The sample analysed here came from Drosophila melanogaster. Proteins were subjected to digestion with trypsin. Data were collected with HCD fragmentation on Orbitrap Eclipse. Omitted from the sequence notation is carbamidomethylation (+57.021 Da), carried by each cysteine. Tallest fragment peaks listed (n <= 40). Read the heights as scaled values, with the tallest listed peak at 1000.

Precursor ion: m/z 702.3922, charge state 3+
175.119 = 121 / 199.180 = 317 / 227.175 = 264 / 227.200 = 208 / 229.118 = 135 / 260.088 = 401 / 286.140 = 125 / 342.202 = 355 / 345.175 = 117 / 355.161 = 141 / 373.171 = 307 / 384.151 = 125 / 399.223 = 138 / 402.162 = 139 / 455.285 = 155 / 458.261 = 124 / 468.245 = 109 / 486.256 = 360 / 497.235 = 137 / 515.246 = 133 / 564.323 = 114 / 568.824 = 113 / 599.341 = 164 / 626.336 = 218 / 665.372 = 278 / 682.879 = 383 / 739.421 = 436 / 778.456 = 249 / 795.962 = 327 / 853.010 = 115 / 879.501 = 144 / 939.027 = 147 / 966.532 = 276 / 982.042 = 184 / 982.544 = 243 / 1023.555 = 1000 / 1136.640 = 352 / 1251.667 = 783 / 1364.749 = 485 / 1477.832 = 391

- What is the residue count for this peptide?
  The peptide has 20 residues.

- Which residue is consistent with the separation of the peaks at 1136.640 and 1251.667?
  For a gap of 115.027, the match is aspartate (D), with residue mass 115.027.

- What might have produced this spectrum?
  AASGDLIIIDLGSTLTNFKR (confidence 99%)

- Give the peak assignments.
  y9	1023.555
y11	1251.667
y12	1364.749
y13^2	739.421
int SGD	260.088
y13	1477.832
y12^2	682.879
int DLI	342.202
y10	1136.640
y14^2	795.962
int LI-CO	199.180
int SGDL	373.171
y5	665.372
y8	966.532
int LI	227.175
y6	778.456
y18^2 13C	982.544
y11^2	626.336
y18^2	982.042
int DLII	455.285
y7	879.501
b5	402.162
int GDLI	399.223
b6-H2O	497.235
int DL	229.118
b6	515.246
int GDL	286.140
b5-H2O	384.151
y1	175.119
y4	564.323
y10^2	568.824

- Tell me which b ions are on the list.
  b5 and b6.